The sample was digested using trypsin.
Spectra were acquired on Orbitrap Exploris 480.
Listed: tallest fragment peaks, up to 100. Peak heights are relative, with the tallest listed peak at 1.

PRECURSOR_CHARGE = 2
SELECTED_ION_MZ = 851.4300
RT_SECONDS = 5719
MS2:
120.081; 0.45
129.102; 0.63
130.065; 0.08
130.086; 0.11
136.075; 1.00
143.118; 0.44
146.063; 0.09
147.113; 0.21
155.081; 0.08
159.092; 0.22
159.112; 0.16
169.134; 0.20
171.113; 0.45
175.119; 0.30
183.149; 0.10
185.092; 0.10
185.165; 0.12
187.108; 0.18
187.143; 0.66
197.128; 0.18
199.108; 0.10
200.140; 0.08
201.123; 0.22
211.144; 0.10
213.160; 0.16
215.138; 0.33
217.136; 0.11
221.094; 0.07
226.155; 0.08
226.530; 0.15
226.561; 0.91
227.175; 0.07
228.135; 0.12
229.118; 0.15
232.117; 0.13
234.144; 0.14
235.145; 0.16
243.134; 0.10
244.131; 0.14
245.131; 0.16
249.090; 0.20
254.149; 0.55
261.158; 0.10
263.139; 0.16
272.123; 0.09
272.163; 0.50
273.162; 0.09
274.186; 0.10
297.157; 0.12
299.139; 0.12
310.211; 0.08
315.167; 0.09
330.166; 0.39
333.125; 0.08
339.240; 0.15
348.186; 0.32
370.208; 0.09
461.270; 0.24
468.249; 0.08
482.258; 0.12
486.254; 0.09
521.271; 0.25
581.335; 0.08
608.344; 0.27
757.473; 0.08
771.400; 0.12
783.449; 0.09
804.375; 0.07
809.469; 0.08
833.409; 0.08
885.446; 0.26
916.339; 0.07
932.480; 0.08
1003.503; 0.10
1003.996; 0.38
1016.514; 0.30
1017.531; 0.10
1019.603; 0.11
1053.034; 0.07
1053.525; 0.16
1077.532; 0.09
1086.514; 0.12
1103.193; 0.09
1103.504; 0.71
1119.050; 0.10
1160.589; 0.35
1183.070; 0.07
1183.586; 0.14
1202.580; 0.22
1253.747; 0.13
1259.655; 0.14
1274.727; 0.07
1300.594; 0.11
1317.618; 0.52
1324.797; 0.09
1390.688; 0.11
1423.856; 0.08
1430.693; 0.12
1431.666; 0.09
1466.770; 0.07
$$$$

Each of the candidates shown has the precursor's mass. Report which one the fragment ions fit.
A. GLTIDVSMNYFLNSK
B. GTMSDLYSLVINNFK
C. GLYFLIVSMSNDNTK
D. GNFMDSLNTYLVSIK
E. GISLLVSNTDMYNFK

Choose A, GLTIDVSMNYFLNSK.

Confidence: very strong
Fragment assignments:
147.11,y1
234.14,y2
348.19,y3
461.27,y4
608.34,y5
771.40,y6
885.45,y7
1103.50,y9
1202.58,y10
1317.62,y11
1430.69,y12
171.11,b2
272.16,b3
129.10,y1-H2O
130.09,y1-NH3
1300.59,y11-NH3
254.15,b3-H2O
482.26,b5-H2O
581.34,b6-H2O
143.12,a2
297.16,internal LNS-H2O
315.17,internal LNS
330.17,internal TID
333.13,internal SMN
120.08,imm(F)
136.08,imm(Y)